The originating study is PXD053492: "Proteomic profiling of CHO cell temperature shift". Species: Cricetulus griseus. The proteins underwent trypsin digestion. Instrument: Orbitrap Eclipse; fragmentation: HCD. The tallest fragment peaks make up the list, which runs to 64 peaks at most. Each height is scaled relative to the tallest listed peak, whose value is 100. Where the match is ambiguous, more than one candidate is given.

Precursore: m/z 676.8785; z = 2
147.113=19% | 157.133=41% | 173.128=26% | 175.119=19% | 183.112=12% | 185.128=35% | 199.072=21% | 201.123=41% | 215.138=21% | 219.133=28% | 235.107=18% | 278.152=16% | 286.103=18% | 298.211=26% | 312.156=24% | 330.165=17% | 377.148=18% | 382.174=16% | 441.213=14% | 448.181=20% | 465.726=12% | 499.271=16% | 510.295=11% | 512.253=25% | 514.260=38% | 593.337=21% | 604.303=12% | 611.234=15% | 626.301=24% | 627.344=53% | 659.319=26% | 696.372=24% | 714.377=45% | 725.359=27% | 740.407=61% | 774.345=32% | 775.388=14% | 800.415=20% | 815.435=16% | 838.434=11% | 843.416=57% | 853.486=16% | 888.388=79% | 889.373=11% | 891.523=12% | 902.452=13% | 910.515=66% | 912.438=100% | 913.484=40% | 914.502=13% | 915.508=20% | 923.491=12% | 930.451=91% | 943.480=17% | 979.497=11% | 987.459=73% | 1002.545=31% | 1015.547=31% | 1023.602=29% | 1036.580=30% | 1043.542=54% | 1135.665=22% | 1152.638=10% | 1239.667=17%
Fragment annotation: 147.113 -> y1 +K | 910.515 -> y7 | 1023.602 -> y8 +L | 1152.638 -> y9 +E | 1239.667 -> y10 +S | 201.123 -> b2 +LS | 330.165 -> b3 +E | 183.112 -> b2-18 | 312.156 -> b3-18 | 173.128 -> a2
Suggested sequence: LSELHLEVREK
Confidence in the match: 0.90
Close rivals: none in contention
Molecular formula: C59H101N17O19
Theoretical neutral mass: 1351.7460 Da
Explained intensity: 14%
Bonds covered: 5 of 10
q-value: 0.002
Protein match: Protein kinase C and casein kinase II substrate protein 3 (Pacsin3, G3GYK0)
Location: 91-101
Precursor neutral mass: 1351.742 Da
Order not fixed by the main ion series: H5-E10
Apparently also in the isolation window: RLEDLSESIVNDFAYMK/3 at m/z 677.33, with 278.152 -> y2 | 441.213 -> y3 | 512.253 -> y4 | 514.260 -> b4 | 627.344 -> b5 | 659.319 -> y5 | 714.377 -> b6 | 774.345 -> y6 | 843.416 -> b7 | 888.388 -> y7 | 930.451 -> b8 | 987.459 -> y8 | 1043.542 -> b9